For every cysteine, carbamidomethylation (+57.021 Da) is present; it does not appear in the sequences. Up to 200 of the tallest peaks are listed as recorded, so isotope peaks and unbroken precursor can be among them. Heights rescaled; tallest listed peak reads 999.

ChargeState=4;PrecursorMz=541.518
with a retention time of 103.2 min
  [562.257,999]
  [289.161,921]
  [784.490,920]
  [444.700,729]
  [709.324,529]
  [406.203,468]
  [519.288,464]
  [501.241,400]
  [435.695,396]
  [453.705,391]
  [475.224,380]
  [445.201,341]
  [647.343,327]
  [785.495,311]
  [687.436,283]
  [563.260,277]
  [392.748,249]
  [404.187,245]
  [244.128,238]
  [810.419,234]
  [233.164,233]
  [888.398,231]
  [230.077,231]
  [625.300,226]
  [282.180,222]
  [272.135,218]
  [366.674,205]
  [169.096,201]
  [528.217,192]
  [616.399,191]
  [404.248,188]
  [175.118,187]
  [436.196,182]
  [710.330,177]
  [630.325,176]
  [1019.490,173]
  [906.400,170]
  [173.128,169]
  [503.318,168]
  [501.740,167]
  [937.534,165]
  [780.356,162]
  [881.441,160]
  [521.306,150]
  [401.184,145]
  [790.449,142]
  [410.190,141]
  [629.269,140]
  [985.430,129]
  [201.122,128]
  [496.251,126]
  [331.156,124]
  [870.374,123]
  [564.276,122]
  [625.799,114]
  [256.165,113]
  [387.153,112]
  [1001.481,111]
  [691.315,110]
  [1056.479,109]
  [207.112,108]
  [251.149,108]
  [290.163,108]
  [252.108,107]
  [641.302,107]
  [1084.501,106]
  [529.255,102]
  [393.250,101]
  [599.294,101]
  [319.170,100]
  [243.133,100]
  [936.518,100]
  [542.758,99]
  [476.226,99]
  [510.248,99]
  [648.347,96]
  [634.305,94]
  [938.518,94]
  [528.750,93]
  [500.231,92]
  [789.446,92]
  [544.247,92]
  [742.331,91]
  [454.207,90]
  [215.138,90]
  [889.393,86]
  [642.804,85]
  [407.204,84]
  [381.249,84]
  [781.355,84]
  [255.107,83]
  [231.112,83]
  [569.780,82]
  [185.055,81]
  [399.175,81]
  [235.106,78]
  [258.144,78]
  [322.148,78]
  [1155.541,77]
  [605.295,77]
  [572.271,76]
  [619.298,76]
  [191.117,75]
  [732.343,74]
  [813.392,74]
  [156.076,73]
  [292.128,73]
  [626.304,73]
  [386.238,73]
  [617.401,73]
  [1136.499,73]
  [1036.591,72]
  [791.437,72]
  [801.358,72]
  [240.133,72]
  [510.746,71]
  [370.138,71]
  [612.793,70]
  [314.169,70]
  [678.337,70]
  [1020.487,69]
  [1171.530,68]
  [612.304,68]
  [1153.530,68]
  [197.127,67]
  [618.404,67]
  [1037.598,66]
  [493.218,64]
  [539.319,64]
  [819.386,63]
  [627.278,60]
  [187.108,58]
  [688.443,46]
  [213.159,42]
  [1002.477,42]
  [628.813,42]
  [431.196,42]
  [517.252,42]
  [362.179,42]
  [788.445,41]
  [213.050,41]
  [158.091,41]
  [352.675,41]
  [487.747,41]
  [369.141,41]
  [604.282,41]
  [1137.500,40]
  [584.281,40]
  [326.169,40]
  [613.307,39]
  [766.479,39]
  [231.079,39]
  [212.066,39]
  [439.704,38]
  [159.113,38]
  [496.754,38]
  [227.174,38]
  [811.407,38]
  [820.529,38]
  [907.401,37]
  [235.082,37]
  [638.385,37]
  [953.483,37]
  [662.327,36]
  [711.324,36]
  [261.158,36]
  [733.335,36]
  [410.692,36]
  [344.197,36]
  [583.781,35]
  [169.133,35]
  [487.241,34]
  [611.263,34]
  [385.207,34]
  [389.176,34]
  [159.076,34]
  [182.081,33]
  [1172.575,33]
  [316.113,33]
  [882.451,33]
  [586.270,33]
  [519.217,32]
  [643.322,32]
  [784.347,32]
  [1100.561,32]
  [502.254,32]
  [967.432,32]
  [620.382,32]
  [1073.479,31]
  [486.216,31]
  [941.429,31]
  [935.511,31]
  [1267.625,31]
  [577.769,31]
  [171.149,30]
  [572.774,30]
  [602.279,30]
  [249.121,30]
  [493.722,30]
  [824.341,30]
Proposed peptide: LFDNHDKDVLSVAFSADNR (confident)
Mods: none; Chemical formula: C94H143N27O32; Share of listed intensity explained: 23%; Backbone bonds with an ion: 11 of 18; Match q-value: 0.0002; Measured neutral mass: 2162.043 Da; Order not fixed by the main ion series: L1-F2, D3-D8, S11-V12
Explained peaks: 158.091 y1-NH3, 175.118 y1, 233.164 a2, 240.133 int. SVA-H2O, 258.144 int. SVA, 261.158 b2, 272.135 y2-NH3, 289.161 y2, 290.163 y2 iso1, 404.187 y3, 475.224 y4, 476.226 y4 iso1, 493.218 b8++, 493.722 b8++ iso1, 544.247 y5-H2O, 562.257 y5, 563.260 y5 iso1, 599.294 b10++, 634.305 b11-NH3++, 691.315 y6-H2O, 709.324 y6, 710.330 y6 iso1, 780.356 y7, 781.355 y7 iso1, 967.432 b8-H2O, 985.430 b8, 1084.501 b9

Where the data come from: The sample is from Mytilus edulis. Conditions of this sample: material: digestive gland mitochondria; extract: phosphoprotein enrichment; treatment: hypoxia-reoxygenation (10 min anoxia, 15 min reoxygenation). For digestion, trypsin was used. MS/MS acquired on Q Exactive.